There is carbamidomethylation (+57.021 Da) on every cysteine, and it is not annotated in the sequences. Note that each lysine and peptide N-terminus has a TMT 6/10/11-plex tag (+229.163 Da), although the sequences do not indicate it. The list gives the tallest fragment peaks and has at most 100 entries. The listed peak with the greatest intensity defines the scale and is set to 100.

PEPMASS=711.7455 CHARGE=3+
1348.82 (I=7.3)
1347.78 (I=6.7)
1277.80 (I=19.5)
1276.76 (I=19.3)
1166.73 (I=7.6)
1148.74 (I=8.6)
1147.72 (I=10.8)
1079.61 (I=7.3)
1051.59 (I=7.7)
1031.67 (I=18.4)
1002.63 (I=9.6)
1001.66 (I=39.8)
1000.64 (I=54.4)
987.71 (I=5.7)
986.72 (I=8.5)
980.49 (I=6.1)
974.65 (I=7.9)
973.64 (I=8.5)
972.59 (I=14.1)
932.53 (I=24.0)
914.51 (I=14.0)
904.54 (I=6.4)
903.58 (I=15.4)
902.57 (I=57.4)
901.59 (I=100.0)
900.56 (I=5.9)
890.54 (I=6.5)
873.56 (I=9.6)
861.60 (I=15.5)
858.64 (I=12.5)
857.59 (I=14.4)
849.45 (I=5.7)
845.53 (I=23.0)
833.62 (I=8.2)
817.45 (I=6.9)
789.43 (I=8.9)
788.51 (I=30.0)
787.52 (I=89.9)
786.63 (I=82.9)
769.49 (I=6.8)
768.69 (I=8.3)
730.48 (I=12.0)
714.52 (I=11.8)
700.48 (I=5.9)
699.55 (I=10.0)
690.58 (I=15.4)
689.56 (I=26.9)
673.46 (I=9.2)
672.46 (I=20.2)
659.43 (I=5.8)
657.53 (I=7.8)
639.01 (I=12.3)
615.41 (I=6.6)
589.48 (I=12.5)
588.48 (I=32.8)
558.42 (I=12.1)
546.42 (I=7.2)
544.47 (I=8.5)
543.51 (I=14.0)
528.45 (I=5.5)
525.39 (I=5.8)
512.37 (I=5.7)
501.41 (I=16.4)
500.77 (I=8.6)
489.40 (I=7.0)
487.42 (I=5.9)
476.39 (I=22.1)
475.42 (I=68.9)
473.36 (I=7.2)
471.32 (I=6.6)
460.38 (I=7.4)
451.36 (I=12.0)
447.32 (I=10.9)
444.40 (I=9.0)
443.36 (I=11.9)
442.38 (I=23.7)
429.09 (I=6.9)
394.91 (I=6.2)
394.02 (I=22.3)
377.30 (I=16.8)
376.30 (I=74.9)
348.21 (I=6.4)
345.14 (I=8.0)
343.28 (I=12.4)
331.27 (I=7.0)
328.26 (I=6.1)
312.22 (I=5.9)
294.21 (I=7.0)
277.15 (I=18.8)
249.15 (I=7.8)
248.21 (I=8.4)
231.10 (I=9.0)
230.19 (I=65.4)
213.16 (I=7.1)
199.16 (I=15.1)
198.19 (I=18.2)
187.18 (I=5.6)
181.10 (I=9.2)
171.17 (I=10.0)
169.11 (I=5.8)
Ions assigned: [(376.30, "y1+"), (475.42, "y2+"), (588.48, "y3+"), (689.56, "y4+"), (786.63, "y5+"), (394.02, "y5++"), (857.59, "y6+"), (986.72, "y7+"), (343.28, "b1+"), (442.38, "b2+"), (543.51, "b3+"), (672.46, "b4+"), (787.52, "b5+"), (901.59, "b6+"), (1000.64, "b7+"), (500.77, "b7++"), (1147.72, "b8+"), (1276.76, "b9+"), (639.01, "b9++"), (1347.78, "b10+"), (558.42, "y8-H2O++"), (525.39, "b3-H2O+"), (873.56, "a6+"), (377.30, "y1+ M+1"), (476.39, "y2+ M+1"), (589.48, "y3+ M+1"), (673.46, "b4+ M+1"), (690.58, "y4+ M+1"), (788.51, "b5+ M+1"), (902.57, "b6+ M+1"), (987.71, "y7+ M+1"), (1001.66, "b7+ M+1"), (1148.74, "b8+ M+1"), (1277.80, "b9+ M+1")]
Plausible peptides:
1. LVTEDNVFEAPTIVK (confidence 0.99)
Elemental formula: C92[13C]8H163N19[15N]2O29 | Theoretical neutral mass: 2132.2135 Da | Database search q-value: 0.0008 | From protein: CD166 antigen (ALCAM, Q13740) | Taxon: Homo sapiens | Residues the ladder does not order: none

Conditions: Origin (species): Homo sapiens. For digestion, trypsin was used. Fragmentation was carried out by HCD, with Orbitrap Fusion as the instrument. MS2 resolution: low (0.5 m/z tolerance).